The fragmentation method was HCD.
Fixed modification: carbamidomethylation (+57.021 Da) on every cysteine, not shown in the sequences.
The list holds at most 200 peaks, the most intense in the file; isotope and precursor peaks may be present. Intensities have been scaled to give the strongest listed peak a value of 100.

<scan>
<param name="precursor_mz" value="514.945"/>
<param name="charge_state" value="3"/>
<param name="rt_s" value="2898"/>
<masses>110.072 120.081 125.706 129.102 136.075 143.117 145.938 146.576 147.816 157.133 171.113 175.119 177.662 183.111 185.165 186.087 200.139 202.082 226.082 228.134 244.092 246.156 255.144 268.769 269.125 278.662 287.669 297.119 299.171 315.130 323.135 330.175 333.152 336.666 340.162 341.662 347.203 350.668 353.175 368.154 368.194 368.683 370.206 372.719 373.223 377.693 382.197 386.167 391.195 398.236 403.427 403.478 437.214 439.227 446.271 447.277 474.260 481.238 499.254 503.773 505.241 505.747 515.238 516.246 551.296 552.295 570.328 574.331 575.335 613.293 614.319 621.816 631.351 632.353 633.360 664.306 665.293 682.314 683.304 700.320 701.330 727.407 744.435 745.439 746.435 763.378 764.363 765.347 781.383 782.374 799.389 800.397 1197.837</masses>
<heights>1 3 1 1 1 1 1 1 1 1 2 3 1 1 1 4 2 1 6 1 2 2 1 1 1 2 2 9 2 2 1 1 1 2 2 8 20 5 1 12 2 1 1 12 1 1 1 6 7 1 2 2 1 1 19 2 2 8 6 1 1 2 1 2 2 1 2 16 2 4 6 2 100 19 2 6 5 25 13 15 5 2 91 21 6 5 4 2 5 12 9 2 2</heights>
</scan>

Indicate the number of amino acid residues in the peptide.
15 amino acid residues.

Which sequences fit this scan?
ENAALNSVIGQVTAR
Conf.: high

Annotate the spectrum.
internal-IG-CO 143.117
internal-IG 171.113
y1+ 175.119
internal-NA 186.087
internal-LN-CO 200.139
internal-NS 202.082
b2-H2O+ 226.082
internal-LN 228.134
b2+ 244.092
y2+ 246.156
y5-H2O++ 278.662
y5++ 287.669
b3-H2O+ 297.119
internal-ALN 299.171
b3+ 315.130
y3-NH3+ 330.175
y3+ 347.203
b4-H2O+ 368.154
internal-NAAL 370.206
y7++ 372.719
y7++ iso1 373.223
b4+ 386.167
internal-VIGQ 398.236
y4+ 446.271
y4+ iso1 447.277
b5-H2O+ 481.238
b5+ 499.254
y11-H2O++ 570.328
y5+ 574.331
y5+ iso1 575.335
b6+ 613.293
y6-NH3+ 614.319
y6+ 631.351
y6+ iso1 632.353
y6+ iso2 633.360
b7-H2O+ 682.314
b7-NH3+ 683.304
b7+ 700.320
y7-NH3+ 727.407
y7+ 744.435
y7+ iso1 745.439
y7+ iso2 746.435
b8-H2O+ 781.383
b8-NH3+ 782.374
b8+ 799.389
b8+ iso1 800.397

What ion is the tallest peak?
The ion y6+ gives the peak at m/z 631.351; it corresponds to the last 6 residues (GQVTAR), charge 1+.

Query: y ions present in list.
y1, y2, y3, y4, y5, y6 and y7.

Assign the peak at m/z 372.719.
That peak, m/z 372.719, is y7++: the last 7 residues (IGQVTAR), charge 2+.